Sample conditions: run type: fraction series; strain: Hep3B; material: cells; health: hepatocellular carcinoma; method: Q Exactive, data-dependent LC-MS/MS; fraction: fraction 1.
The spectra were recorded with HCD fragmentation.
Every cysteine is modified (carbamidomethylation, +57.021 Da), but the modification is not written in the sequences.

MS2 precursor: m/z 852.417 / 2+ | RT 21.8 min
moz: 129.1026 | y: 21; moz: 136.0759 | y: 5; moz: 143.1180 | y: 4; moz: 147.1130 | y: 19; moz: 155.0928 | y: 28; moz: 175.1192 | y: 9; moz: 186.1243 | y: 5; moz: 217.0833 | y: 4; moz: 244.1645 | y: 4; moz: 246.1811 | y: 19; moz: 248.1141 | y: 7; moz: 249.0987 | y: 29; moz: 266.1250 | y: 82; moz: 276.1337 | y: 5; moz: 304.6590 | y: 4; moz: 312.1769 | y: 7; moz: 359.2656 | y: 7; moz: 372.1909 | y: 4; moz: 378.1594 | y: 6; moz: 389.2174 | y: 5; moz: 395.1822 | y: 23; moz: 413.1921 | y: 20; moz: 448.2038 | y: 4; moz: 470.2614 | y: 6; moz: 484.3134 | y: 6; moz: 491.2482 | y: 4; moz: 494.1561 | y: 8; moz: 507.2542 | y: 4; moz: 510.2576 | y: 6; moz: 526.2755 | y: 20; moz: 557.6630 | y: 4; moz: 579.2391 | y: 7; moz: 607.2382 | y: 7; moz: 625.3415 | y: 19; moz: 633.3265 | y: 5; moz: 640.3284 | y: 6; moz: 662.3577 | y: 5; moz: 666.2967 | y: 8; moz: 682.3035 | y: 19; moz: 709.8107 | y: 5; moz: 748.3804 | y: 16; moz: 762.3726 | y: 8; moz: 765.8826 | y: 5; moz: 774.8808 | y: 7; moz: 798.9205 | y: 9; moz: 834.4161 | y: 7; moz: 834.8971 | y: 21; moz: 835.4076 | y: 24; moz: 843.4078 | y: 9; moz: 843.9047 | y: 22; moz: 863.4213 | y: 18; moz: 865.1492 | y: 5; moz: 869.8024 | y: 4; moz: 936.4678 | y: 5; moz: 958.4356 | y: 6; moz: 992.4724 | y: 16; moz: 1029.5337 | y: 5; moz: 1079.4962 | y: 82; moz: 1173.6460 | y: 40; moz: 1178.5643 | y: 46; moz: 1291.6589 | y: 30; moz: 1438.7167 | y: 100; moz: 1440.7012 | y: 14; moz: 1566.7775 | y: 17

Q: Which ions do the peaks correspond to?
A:
ion	m/z
y1	175.1192
int SE	217.0833
b2-18	248.1141
b2-17	249.0987
b2	266.1250
int QF	276.1337
int QFL	389.2174
b3-18	395.1822
b3	413.1921
b4	526.2755
b5	625.3415
y6	633.3265
y7	762.3726
y14-18^2	774.8808
p-18^2	843.4078
p-17^2	843.9047
y8	863.4213
y9	992.4724
y10	1079.4962
y11	1178.5643
y12	1291.6589
y13	1438.7167
y14	1566.7775

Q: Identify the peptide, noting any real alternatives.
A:
1. HQFLVSETESGNISR | 99%

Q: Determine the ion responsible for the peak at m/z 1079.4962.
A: That peak, m/z 1079.4962, is y10: the last 10 residues (SETESGNISR), charge 1+.

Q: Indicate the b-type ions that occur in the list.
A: b2, b3, b4 and b5.

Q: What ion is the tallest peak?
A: m/z 1438.7167 represents y13, namely the last 13 residues (FLVSETESGNISR), charge 1+.